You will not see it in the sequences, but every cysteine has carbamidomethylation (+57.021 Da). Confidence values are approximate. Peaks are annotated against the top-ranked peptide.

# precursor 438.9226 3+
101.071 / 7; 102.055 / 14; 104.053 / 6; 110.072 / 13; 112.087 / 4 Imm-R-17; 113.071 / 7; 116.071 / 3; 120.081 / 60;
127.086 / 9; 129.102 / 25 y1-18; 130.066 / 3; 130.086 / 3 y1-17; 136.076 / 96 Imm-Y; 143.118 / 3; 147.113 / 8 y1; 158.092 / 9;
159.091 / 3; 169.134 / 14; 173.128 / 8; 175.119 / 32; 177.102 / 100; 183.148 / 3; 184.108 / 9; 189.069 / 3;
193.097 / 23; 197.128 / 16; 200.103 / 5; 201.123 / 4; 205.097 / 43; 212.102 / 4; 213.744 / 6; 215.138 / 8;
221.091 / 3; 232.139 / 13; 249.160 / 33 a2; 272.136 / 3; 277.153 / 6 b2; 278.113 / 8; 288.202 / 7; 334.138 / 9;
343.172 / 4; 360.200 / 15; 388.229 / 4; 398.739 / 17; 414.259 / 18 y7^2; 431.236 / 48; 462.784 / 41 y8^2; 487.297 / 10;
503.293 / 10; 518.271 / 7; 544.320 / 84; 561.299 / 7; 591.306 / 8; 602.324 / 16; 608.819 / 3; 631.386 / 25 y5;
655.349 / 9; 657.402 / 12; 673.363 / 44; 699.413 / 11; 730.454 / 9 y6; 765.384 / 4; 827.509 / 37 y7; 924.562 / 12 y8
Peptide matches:
  IYNPPVTLNRK, probability 0.99
Elemental formula: C60H99N17O16
Monoisotopic mass: 1313.7456 Da
Precursor mass error: +0.3 ppm
Intensity explained: 29%
Backbone bonds with an ion: 6 of 10
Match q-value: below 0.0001
Protein match: Uncharacterized protein (DPMN_101636, A0A9D4RA92)
Location: 22-32
Organism: Dreissena polymorpha

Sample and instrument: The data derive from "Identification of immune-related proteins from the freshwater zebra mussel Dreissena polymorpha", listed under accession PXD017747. Derived from Dreissena polymorpha. Peptides were generated by digestion with trypsin. Instrument | Q Exactive HF.